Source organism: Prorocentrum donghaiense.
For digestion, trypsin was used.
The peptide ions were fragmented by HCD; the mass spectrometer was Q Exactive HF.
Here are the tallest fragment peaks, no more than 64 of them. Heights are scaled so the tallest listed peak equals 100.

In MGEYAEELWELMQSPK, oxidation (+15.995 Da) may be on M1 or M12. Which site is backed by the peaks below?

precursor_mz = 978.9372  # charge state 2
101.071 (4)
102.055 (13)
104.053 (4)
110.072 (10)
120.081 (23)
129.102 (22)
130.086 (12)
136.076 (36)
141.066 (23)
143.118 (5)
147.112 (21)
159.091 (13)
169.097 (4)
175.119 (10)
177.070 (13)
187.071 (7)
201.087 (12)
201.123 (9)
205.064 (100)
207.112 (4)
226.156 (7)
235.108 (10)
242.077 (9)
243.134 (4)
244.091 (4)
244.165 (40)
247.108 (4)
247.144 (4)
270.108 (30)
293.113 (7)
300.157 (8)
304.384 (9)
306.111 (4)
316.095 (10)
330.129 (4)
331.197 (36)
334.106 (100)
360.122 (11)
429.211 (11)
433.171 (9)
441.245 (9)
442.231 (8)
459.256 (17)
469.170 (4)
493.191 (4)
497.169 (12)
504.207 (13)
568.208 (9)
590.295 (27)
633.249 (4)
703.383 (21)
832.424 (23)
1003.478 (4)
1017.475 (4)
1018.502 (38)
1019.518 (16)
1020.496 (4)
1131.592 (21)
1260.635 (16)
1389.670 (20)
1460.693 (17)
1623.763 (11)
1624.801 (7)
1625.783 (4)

Ion evidence (b2 at 205.064, b3 at 334.106 and y8 at 1018.502) fits M1, not M12. It sits on M1: M[Oxidation]GEYAEELWELMQSPK.

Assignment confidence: high, 99%
Identified fragments: 147.112 y1; 244.165 y2; 331.197 y3; 459.256 y4; 590.295 y5; 703.383 y6; 832.424 y7; 1018.502 y8; 1131.592 y9; 1260.635 y10; 1389.670 y11; 1460.693 y12; 1623.763 y13; 205.064 b2; 334.106 b3; 497.169 b4; 568.208 b5; 129.102 y1-H2O; 130.086 y1-NH3; 226.156 y2-H2O; 441.245 y4-H2O; 442.231 y4-NH3; 141.066 b2-CH4SO; 270.108 b3-CH4SO; 316.095 b3-H2O; 433.171 b4-CH4SO; 504.207 b5-CH4SO; 633.249 b6-CH4SO; 177.070 a2; 306.111 a3; 187.071 internal GE; 201.087 internal AE; 207.112 internal YA-CO; 235.108 internal YA; 243.134 internal EL; 293.113 internal EY; 330.129 internal AEE; 429.211 internal ELW; 493.191 internal EYAE; 101.071 imm. Q; 102.055 imm. E; 104.053 imm. M; 136.076 imm. Y; 159.091 imm. W